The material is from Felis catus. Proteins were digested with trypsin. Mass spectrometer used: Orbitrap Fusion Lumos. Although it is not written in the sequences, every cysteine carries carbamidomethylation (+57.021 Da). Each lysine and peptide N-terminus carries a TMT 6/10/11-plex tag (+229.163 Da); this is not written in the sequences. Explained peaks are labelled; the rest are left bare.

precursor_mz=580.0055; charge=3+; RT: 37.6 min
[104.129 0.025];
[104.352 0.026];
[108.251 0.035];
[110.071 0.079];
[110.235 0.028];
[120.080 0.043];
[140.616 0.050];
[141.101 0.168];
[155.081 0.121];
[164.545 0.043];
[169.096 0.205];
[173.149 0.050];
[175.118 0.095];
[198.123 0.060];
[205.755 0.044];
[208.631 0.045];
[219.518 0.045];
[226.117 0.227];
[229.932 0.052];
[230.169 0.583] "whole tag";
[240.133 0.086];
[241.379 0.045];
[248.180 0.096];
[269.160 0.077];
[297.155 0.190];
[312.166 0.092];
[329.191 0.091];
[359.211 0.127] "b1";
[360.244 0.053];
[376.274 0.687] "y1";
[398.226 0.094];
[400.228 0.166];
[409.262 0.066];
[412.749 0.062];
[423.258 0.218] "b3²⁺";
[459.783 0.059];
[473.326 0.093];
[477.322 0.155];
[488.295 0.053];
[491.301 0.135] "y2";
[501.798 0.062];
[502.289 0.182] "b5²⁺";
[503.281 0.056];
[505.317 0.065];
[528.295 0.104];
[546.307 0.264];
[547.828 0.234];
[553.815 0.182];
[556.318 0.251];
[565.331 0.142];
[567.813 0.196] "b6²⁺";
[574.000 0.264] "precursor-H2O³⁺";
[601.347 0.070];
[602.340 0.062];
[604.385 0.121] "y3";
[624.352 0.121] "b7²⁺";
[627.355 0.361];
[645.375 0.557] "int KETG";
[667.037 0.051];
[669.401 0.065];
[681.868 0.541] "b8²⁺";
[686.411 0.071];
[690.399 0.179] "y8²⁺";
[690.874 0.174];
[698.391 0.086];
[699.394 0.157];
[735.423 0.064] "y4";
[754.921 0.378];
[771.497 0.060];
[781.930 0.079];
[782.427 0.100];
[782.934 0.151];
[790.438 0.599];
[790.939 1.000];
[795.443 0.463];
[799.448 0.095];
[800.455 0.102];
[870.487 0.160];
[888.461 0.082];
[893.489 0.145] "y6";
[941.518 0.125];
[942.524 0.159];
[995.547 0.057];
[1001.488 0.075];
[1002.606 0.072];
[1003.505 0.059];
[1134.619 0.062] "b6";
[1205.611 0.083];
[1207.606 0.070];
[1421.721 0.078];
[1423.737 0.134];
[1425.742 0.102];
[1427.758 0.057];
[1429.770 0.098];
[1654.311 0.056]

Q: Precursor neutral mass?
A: 1736.995 Da [(m/z − 1.00728) × 3].

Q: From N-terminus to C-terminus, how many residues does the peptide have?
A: It has 9 residues.

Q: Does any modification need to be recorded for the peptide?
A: None.

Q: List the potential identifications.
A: EKETGMLDK - 0.99

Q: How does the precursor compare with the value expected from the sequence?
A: Expected m/z 580.0056; deviation -0.3 ppm.

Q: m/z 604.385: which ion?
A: It is y3 at m/z 604.385: the last 3 residues (LDK), charge 1+.

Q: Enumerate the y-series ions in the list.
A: y1, y2, y3, y4, y6 and y8.

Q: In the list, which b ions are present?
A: b1, b3, b5, b6, b7 and b8.